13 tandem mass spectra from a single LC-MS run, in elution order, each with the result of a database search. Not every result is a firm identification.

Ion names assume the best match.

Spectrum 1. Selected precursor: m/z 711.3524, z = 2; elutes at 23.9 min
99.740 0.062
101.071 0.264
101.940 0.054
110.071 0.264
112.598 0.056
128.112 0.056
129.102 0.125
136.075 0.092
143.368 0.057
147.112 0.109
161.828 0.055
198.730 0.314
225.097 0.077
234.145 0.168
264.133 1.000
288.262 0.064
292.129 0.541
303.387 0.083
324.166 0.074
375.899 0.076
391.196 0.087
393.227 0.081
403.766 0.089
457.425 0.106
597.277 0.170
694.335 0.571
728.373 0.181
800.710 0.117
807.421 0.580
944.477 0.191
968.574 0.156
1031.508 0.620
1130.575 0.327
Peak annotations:
y1+	147.112
y2+	234.145
y7+	694.335
y8+	807.421
y9+	944.477
y10+	1031.508
y11+	1130.575
b2+	292.129
b3+	391.196
b6+	728.373
y1-H2O+	129.102
b5-H2O+	597.277
a1+	101.071
a2+	264.133
int. SH	225.097
int. VSH	324.166
imm(H)	110.071
imm(Y)	136.075
Top hit: [+57.0215]-AYVSHLSSSAQSK [0.70]; else other [0.30]

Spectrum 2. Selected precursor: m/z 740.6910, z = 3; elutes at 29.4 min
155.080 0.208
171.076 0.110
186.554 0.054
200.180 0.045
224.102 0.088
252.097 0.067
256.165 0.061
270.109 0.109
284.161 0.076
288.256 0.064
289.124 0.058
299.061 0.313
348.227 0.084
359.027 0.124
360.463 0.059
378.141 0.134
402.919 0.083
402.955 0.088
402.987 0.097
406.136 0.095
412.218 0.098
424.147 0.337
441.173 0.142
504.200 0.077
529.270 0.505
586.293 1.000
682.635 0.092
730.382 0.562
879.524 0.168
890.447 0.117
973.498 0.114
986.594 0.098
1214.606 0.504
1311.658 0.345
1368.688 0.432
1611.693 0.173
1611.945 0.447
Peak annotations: none
Top hit: no reliable match

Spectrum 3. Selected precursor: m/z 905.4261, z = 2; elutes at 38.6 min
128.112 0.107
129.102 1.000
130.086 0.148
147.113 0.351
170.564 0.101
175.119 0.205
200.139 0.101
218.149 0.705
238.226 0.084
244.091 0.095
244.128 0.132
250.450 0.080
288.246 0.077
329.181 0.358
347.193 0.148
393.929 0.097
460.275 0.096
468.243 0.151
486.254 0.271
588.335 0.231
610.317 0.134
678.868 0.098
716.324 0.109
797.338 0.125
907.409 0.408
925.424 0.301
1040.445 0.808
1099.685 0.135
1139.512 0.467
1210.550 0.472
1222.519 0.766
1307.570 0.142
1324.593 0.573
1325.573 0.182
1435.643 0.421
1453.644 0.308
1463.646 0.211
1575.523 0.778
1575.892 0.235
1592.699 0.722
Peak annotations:
y1+	147.113
y2+	218.149
y3+	347.193
y4+	460.275
y5+	588.335
y8+	925.424
y9+	1040.445
y10+	1139.512
y11+	1210.550
y12+	1324.593
y13+	1453.644
b4+	486.254
b11+	1222.519
b13+	1463.646
b14+	1592.699
y1-H2O+	129.102
y1-NH3+	130.086
y2-H2O+	200.139
y3-H2O+	329.181
y8-H2O+	907.409
y12-NH3+	1307.570
y13-H2O+	1435.643
b4-H2O+	468.243
int. EN	244.091
int. DK	244.128
Top hit: LDKENAVDEADQLEAK, carrying a sodium ion in place of a proton (+21.982 Da) at an undetermined site [0.90]

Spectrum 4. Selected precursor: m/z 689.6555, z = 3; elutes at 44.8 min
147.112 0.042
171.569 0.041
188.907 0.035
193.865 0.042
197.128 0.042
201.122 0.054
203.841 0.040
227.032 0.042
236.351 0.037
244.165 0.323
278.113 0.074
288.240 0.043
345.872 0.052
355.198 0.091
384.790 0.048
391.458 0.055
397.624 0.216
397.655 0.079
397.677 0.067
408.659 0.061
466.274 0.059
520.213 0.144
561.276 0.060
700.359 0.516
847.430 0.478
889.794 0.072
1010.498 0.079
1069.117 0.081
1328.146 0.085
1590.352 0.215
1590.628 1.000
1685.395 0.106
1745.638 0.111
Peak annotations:
y1+	147.112
y2+	244.165
y6+	700.359
y7+	847.430
y8+	1010.498
b2+	278.113
b4+	520.213
y3-NH3+	355.198
Top hit: YNQNPPAASNYFNN[+0.9840]VQPK [0.45]; else YNQNPPAASNYFN[+0.9840]NVQPK [0.35]; else YNQNPPAASNYFNNVQ[+0.9840]PK [0.10]
The site of the modification is ambiguous.

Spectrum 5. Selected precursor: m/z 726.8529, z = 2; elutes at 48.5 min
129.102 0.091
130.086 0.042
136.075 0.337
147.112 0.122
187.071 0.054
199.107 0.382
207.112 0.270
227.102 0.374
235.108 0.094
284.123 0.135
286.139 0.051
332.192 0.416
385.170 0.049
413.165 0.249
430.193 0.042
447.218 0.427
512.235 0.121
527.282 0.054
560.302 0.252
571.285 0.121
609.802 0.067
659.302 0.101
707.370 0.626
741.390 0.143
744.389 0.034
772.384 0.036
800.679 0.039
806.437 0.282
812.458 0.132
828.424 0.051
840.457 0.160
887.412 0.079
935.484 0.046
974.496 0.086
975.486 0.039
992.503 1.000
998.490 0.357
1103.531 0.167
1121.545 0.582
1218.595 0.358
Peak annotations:
y1+	147.112
y3+	332.192
y4+	447.218
y5+	560.302
y6+	707.370
y7+	806.437
y8+	935.484
y9+	992.503
y10+	1121.545
y11+	1218.595
y11++	609.802
b2+	235.108
y1-H2O+	129.102
y1-NH3+	130.086
y4-NH3+	430.193
y9-H2O+	974.496
y10-H2O+	1103.531
a2+	207.112
int. EG	187.071
int. PE-CO	199.107
int. PE	227.102
int. PEG	284.123
int. GEV	286.139
int. PEGE	413.165
int. PEGEV	512.235
int. PEGEVF	659.302
imm(Y)	136.075
Top hit: YAPEGEVFLN[+0.9840]GQK [0.99]

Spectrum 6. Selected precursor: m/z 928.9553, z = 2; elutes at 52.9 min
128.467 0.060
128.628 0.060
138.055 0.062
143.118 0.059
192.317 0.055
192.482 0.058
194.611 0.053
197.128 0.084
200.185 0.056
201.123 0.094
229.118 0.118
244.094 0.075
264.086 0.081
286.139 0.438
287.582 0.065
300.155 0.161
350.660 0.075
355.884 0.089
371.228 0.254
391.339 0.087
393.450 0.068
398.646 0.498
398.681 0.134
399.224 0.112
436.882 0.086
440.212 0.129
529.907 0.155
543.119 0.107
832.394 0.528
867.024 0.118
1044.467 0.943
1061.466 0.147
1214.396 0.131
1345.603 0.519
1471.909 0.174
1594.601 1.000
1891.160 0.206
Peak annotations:
y8+	832.394
y10+	1044.467
y13+	1345.603
b2+	229.118
b3+	286.139
b4+	399.224
a2+	201.123
a4+	371.228
int. EGI	300.155
Top hit: VEGIITAEPN[+0.9840]GGWQGEAK [0.45]; else other [0.55]

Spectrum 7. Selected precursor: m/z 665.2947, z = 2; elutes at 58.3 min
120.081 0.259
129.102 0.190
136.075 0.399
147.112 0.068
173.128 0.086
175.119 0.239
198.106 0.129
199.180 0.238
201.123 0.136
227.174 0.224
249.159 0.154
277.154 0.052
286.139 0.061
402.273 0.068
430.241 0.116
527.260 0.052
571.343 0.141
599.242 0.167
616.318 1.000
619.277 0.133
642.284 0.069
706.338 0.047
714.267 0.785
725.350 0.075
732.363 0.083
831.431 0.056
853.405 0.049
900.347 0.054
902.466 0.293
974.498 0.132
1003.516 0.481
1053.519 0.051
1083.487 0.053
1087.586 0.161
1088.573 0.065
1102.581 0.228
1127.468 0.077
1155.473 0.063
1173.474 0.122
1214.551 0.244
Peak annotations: none
Top hit: unassigned

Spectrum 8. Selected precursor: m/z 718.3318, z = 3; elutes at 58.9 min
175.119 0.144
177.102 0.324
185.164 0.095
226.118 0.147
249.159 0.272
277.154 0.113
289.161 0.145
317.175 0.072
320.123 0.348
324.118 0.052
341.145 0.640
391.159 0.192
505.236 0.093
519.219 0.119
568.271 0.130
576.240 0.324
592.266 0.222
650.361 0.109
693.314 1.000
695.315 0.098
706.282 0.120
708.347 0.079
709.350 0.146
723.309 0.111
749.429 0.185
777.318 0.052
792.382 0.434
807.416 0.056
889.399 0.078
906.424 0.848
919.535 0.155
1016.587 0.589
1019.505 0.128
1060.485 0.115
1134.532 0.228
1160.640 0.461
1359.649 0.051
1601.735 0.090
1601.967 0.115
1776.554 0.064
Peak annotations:
y1+	175.119
y2+	289.161
y4+	505.236
y5+	592.266
y6+	693.314
y7+	792.382
y8+	906.424
y9+	1019.505
y10+	1134.532
y12+	1359.649
b2+	320.123
b3+	391.159
b4+	519.219
b5+	576.240
b6+	723.309
y8-NH3+	889.399
b6-NH3+	706.282
b7-NH3+	777.318
a1+	177.102
a6+	695.315
int. PQ	226.118
int. PQD	341.145
int. PQDIN	568.271
Top hit: [+57.0215]-FDAQGFAPQDINVTSSENR [0.70]; else other [0.30]

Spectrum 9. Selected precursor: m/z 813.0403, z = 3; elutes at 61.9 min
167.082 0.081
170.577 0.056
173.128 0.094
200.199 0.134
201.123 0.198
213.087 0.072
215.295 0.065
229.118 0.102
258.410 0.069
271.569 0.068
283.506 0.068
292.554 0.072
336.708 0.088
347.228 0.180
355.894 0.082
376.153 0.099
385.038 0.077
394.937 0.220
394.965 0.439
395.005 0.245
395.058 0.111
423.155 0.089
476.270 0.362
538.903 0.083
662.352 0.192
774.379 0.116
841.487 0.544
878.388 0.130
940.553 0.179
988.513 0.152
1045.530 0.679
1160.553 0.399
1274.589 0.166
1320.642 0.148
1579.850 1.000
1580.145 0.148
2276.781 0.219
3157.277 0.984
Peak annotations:
y3+	347.228
y4+	476.270
y5+	662.352
y8+	988.513
y9+	1045.530
y10+	1160.553
y11+	1274.589
b2+	229.118
b8+	878.388
a2+	201.123
Top hit: IDFASTDQPSTNN[+0.9840]GPTQWESLK [0.90]

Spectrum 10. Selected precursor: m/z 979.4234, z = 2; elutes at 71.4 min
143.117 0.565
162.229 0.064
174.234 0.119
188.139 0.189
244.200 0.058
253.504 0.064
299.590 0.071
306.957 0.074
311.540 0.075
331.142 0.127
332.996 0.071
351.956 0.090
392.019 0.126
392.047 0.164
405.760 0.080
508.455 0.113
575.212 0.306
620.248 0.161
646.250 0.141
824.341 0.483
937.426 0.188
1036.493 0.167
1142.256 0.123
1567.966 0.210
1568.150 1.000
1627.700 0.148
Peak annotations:
y5+	620.248
y7+	824.341
y8+	937.426
y9+	1036.493
y14+	1627.700
b2+	331.142
b4+	575.212
b5+	646.250
a1+	143.117
Top hit: [+57.0215]-LC[+57.0215]DEAFEVLGFNDDEK [0.40]; else other [0.60]

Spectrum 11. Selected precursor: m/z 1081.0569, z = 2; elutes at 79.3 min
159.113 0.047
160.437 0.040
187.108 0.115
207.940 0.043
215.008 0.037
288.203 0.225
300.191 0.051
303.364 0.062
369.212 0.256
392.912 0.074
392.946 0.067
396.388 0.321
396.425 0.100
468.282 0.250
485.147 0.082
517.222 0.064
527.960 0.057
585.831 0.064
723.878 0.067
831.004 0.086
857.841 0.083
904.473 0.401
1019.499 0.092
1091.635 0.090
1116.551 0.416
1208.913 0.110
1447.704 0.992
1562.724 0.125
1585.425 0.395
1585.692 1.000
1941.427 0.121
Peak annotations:
y2+	288.203
y8+	904.473
y9+	1019.499
y10+	1116.551
y13+	1447.704
y14+	1562.724
b2+	187.108
b3+	300.191
b4-H2O+	369.212
b5-H2O+	468.282
a2+	159.113
Top hit: SVLSVIDPAYPN[+0.9840]SVSLDDIR [0.90]

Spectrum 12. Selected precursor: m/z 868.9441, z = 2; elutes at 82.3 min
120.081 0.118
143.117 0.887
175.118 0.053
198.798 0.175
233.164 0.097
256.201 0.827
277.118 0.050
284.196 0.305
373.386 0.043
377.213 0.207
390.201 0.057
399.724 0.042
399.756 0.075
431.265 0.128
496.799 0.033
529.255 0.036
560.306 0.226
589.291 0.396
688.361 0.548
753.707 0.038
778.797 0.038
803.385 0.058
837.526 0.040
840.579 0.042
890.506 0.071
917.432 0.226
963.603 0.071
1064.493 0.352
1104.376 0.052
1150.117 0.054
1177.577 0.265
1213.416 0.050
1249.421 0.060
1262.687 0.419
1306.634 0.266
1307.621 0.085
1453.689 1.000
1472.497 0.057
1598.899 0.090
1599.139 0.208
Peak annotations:
y1+	175.118
y3+	377.213
y5+	589.291
y6+	688.361
y7+	803.385
y8+	917.432
y9+	1064.493
y10+	1177.577
y11+	1306.634
y12+	1453.689
b2+	284.196
b3+	431.265
b4+	560.306
a1+	143.117
a2+	256.201
int. FE	277.118
int. IFE	390.201
imm(F)	120.081
Top hit: [+57.0215]-IIFELFNDVPDTTR [0.65]; else other [0.35]

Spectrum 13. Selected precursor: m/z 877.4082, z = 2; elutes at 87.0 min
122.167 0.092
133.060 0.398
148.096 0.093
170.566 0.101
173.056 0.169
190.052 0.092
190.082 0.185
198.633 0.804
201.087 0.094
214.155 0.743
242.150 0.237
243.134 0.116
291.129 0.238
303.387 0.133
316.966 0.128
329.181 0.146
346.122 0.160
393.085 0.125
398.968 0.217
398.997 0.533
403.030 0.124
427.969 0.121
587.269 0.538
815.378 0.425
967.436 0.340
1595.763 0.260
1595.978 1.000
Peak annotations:
y1+	133.060
y2+	190.082
y3+	291.129
b2+	242.150
b3+	329.181
b5+	587.269
b7+	815.378
y2-NH3+	173.056
a2+	214.155
int. AE	201.087
int. EL	243.134
int. SEE	346.122
Top hit: [+57.0215]-ALSEELDSTFAELTGN [0.40]; else other [0.60]

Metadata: The sample was taken from Schistosoma mansoni. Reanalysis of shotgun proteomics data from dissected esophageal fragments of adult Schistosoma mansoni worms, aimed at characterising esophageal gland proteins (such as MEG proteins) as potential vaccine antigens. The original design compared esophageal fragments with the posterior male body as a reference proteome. The sample: material: esophageal fragment of adult worm; time: adult, 45 days after mouse infection. The protein sample was treated with trypsin for digestion. MS used: Q Exactive HF.